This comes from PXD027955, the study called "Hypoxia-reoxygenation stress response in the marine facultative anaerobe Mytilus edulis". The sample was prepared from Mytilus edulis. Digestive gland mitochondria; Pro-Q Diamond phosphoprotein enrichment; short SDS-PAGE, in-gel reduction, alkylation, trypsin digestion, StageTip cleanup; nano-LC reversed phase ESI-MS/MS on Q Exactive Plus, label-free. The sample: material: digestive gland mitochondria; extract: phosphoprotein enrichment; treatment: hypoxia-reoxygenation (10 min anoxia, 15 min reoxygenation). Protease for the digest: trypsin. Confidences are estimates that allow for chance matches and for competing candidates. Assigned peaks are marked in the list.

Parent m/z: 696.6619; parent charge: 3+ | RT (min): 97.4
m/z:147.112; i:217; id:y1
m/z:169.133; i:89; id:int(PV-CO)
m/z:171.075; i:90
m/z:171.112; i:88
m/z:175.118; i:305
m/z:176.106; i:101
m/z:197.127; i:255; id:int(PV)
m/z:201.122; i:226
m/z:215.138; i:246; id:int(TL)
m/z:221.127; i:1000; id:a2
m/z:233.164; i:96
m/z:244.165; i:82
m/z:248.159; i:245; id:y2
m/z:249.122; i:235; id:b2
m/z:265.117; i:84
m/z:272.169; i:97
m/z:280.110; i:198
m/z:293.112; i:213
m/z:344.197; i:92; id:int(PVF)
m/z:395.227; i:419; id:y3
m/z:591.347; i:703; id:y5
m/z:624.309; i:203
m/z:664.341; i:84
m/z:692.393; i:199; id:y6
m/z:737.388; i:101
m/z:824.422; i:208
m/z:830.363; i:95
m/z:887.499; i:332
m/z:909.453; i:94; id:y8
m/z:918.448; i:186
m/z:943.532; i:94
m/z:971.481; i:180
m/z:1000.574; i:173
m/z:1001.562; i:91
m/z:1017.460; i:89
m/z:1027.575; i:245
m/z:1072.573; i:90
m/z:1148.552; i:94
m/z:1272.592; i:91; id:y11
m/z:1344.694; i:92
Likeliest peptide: TFTLEHSFDTGC(+57.02)TPVFTK - 0.90
Mods: carbamidomethylation on C12 | Calculated mass: 2086.9670 Da | Precursor mass error: -1.5 ppm | Backbone bonds with an ion: 8 of 17 | Protein match: EMC10 (MEDL_45304, A0A8S3TSL2) | Protein's organism: Mytilus edulis